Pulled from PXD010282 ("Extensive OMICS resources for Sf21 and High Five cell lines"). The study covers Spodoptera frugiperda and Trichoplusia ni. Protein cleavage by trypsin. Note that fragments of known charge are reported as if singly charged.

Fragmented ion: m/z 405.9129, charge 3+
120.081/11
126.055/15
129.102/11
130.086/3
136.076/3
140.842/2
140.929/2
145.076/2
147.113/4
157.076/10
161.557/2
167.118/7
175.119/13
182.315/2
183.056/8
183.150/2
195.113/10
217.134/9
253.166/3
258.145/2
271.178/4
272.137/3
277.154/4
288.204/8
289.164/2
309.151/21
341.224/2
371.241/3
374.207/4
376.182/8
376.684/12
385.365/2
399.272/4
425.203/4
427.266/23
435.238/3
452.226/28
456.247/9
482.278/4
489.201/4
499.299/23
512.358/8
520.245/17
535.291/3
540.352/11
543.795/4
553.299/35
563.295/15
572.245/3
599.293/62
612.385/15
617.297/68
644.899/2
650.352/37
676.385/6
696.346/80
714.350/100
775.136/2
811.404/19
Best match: KAAGVILQM[+15.9949]IR
How sure: 0.90
PTMs: oxidation on M9
Monoisotopic mass: 1214.7169 Da
Mass error: -0.0 ppm
Intensity explained: 18%
Cleavages seen: 7 of 10
Fragment assignments: 175.119 is y1, 253.166 is b3-H2O, 271.178 is b3, 288.204 is y2, 371.241 is y3-CH4SO, 399.272 is a5, 427.266 is b5, 435.238 is y3, 499.299 is y4-CH4SO, 512.358 is a6, 540.352 is b6, 563.295 is y4, 612.385 is y5-CH4SO, 676.385 is y5